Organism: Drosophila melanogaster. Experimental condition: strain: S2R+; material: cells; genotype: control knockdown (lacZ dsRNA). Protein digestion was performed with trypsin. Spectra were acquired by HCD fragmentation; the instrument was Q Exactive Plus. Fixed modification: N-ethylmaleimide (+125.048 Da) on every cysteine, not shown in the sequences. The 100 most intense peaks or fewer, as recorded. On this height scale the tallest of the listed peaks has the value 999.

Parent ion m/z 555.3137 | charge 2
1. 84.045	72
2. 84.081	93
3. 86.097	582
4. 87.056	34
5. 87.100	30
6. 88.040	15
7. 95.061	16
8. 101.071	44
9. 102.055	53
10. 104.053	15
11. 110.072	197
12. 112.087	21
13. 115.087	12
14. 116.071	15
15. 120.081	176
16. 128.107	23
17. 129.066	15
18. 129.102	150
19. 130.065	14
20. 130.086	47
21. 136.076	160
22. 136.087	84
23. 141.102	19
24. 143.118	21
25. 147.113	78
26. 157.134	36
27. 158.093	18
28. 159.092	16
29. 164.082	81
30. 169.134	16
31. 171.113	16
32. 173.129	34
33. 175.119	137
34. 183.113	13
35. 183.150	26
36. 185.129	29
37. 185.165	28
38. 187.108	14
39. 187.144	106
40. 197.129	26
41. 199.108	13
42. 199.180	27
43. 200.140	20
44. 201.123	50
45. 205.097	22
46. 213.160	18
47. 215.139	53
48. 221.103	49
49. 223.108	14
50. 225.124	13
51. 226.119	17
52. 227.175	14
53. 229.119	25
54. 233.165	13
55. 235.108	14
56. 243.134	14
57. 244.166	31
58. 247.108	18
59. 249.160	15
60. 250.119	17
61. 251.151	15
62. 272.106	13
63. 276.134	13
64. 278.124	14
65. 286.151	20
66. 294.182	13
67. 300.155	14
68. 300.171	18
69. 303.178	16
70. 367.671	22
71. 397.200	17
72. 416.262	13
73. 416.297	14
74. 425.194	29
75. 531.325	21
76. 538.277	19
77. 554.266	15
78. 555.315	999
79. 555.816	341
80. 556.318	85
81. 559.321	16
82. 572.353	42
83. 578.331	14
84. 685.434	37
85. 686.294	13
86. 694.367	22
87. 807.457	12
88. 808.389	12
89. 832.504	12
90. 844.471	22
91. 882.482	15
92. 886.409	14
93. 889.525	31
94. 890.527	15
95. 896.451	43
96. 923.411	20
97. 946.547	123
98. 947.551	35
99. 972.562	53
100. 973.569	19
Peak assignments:
y1	175.119
y2	303.178
y3	416.262
y5	572.353
y6	685.434
y7	832.504
y8	889.525
y9	946.547
b1	164.082
b2	221.103
b3	278.124
b4	425.194
b5	538.277
b7	694.367
b8	807.457
y1-NH3	158.093
y2-NH3	286.151
a1	136.087
a4	397.200
p++	555.315
internal-LG-CO	143.118
internal-LG	171.113
internal-VL-CO	185.165
internal-GF	205.097
internal-VL	213.160
immonium Q-NH3	84.045
immonium L/I	86.097
immonium Q	101.071
immonium H	110.072
immonium R-NH3	112.087
immonium F	120.081
immonium L/I isotope	87.100
p++ isotope	555.816
p++ 2nd isotope	556.318
y8 isotope	890.527
y9 isotope	947.551
Suggested sequence: [Delta:H(2)C(2)]-HGGFLGVLQR
Estimated confidence: 0.85
Monoisotopic mass: 1108.6142 Da | Precursor error: -1.2 ppm | Bond coverage: 8 of 9 | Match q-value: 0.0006 | Stretches of unproven order: G6-V7